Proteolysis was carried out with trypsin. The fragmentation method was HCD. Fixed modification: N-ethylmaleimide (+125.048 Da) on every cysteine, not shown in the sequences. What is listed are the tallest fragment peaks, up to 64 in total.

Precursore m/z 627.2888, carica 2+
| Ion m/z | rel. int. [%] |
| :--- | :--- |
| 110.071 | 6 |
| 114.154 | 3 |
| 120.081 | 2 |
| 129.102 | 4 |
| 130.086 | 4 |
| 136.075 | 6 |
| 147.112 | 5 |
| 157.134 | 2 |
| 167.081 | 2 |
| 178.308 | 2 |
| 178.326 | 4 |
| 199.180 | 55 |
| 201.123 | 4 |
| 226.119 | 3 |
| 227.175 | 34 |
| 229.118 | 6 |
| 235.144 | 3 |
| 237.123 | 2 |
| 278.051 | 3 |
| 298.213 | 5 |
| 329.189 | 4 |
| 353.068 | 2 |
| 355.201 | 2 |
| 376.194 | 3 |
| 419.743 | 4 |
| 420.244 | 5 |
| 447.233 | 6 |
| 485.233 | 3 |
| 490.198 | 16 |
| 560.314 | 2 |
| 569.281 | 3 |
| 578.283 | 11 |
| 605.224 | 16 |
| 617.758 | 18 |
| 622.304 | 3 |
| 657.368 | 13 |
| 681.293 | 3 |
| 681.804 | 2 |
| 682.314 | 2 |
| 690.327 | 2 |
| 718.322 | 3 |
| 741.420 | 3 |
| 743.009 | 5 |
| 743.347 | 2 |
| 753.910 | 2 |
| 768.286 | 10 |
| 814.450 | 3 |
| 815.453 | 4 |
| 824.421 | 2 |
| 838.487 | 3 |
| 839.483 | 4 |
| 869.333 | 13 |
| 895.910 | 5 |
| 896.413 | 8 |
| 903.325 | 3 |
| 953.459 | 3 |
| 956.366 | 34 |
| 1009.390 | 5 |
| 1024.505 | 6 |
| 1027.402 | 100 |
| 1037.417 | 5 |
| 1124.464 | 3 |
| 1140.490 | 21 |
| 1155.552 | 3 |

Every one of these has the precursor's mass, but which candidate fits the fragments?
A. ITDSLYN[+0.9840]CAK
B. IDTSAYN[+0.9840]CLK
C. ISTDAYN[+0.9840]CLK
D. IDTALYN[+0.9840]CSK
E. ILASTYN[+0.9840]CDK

Choose E, ILASTYN[+0.9840]CDK.

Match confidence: 0.99
Annotated peaks: {"y8": 1027.402, "a2": 199.180, "y7": 956.366, "b2": 227.175, "y9": 1140.490, "y3": 490.198, "y4": 605.224, "y6": 869.333, "y5": 768.286, "imm. Y": 136.075, "y1": 147.112, "y8-H2O": 1009.390, "b3": 298.213, "y1-H2O": 129.102, "y1-NH3": 130.086}